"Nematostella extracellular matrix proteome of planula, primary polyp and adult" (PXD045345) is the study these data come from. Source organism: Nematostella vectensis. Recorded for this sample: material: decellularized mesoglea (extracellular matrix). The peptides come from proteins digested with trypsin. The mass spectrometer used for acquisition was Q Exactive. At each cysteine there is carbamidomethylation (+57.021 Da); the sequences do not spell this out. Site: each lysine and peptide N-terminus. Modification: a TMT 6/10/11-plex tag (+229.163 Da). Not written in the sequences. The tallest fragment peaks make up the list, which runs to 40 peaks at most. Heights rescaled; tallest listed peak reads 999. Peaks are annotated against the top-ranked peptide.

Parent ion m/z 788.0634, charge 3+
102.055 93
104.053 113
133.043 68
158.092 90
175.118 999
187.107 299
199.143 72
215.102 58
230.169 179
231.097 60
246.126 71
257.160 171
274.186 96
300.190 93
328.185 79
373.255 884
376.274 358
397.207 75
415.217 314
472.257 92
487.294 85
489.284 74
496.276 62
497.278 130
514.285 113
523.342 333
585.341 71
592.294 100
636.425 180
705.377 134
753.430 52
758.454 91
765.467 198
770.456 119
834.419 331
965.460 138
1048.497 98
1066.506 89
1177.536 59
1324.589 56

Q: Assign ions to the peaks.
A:
m/z 376.274: y1
m/z 523.342: y2
m/z 834.419: b6
m/z 765.467: y4
m/z 636.425: y3
m/z 230.169: tag ion
m/z 965.460: b7
m/z 705.377: b5
m/z 104.053: immonium M
m/z 592.294: b4
m/z 1048.497: b8-H2O
m/z 102.055: immonium E
m/z 1066.506: b8
m/z 133.043: immonium C(cam)
m/z 1177.536: b9-H2O
m/z 1324.589: b10

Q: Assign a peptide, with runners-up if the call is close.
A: {"SMSGIEMTEECIELFK": "firm, 99%"}

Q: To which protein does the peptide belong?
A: ADF-H domain-containing protein (NEMVEDRAFT_v1g236760, A7RYS8), residues 4 to 19.

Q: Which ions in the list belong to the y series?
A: y1, y2, y3 and y4.